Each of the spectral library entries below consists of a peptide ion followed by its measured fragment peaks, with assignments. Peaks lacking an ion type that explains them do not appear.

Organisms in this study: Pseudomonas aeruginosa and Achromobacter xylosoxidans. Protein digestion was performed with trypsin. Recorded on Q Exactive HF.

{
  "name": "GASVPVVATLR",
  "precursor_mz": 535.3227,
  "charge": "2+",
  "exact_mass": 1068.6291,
  "mz": [101.07, 129.07, 169.13, 197.13, 198.09, 216.10, 297.16, 378.24, 460.29, 559.36, 658.42, 755.48],
  "intensity": [684, 704, 1158, 938, 2438, 2083, 1032, 1224, 701, 1724, 888, 10000],
  "ion": ["a2", "b2", "internal-VP-28", "internal-VP", "b3-18", "b3", "b4-18", "y7(2+)", "y4", "y5", "y6", "y7"]
}
Confidence in the match: very high

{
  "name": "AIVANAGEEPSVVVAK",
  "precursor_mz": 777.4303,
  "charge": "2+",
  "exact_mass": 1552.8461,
  "mz": [129.10, 143.12, 147.11, 157.13, 158.09, 171.11, 185.13, 186.09, 218.15, 257.12, 284.16, 284.20, 285.16, 317.22, 327.24, 355.24, 356.19, 383.23, 416.29, 452.25, 469.28, 482.30, 523.29, 540.32, 553.34, 699.44, 828.48, 957.52, 996.53, 1014.55, 1085.58, 1182.61, 1199.63, 1253.63, 1270.66, 1369.73],
  "intensity": [579, 743, 972, 6177, 449, 1210, 8623, 1841, 1797, 1375, 475, 6641, 1753, 2275, 515, 1982, 1453, 1306, 2468, 1818, 649, 599, 984, 1952, 564, 8408, 2825, 1735, 377, 10000, 4646, 509, 4397, 909, 3557, 819],
  "ion": ["y1-18", "internal-VA-28", "y1", "a2", "internal-AN-28", "internal-VA", "b2", "internal-AN", "y2", "internal-ANA", "internal-PSV", "b3", "internal-VAN", "y3", "a4", "b4", "internal-VANA", "internal-PSVV", "y4", "b5-17", "b5", "internal-PSVVV", "b6-17", "b6", "internal-PSVVVA", "y7", "y8", "y9", "y10-18", "y10", "y11", "y12-17", "y12", "y13-17", "y13", "y14"]
}
Confidence in the match: very high